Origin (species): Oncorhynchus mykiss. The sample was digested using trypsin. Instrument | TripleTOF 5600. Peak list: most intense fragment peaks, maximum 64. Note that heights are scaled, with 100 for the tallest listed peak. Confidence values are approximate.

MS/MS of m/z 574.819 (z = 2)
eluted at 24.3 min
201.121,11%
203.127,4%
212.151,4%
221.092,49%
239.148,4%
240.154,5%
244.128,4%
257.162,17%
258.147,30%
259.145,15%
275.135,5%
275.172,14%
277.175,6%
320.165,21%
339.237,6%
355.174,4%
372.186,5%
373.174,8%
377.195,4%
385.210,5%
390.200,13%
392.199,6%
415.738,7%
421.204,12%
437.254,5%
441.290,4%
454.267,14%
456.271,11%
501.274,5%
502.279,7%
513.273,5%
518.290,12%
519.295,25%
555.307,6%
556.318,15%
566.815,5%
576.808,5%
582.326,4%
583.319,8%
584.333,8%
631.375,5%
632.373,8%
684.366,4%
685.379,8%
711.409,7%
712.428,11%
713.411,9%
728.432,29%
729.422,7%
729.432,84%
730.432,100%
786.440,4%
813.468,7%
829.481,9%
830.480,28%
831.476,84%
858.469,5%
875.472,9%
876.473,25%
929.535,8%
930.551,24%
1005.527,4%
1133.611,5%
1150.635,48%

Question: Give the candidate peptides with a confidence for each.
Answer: GYVTPIKDQK, 99%

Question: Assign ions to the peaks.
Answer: b2 221.092; y2-H2O 257.162; y2-NH3 258.147; y2 275.172; b3 320.165; y3-H2O 372.186; y3-NH3 373.174; y3 390.200; b4 421.204; internal PIKD 454.267; y8-NH3^2 456.271; y4-NH3 501.274; y4 518.290; internal PIKDQ 582.326; y5 631.375; y6-NH3 711.409; y6 728.432; y7 829.481

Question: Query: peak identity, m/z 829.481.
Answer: m/z: 829.481 | Ion: y7 | Description: the last 7 residues (TPIKDQK), charge 1+

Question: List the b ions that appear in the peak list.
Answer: b2, b3 and b4.

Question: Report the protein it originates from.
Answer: Cathepsin L.1 (A0A8C7P5L9), residues 128 to 137; the same sequence is also encoded elsewhere (other genes: 1).